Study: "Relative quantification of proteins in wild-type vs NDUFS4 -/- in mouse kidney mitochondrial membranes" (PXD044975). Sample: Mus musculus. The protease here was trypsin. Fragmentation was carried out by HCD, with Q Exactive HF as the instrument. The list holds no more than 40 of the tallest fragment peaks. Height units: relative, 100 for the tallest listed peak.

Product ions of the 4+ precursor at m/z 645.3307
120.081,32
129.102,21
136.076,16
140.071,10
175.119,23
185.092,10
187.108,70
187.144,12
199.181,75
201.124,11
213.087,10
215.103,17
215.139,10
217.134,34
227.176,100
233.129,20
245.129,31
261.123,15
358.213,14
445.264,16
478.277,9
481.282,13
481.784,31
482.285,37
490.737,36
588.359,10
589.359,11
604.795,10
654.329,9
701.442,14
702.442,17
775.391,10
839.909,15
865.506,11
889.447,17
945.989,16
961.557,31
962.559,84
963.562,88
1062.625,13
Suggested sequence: DVQTPFLVELEVLDGHEPDGGRR [good]
Modified residues: none | Molecular formula: C112H176N32O38 | Monoisotopic mass: 2577.2823 Da | Backbone bonds with an ion: 10 of 22 | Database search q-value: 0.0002 | Measured neutral mass: 2577.294 Da | Order not fixed by the main ion series: D1-V2, Q3-F6, L10-E11, L13-D14, G15-D19, G20-R22
Annotation:
120.08: imm. F
175.12: y1
187.11: a2
215.10: b2
358.21: internal PFL
445.26: y4
490.74: y9++
604.80: y11++
654.33: y12++
775.39: y14++
839.91: y15++
889.45: y16++
945.99: y17++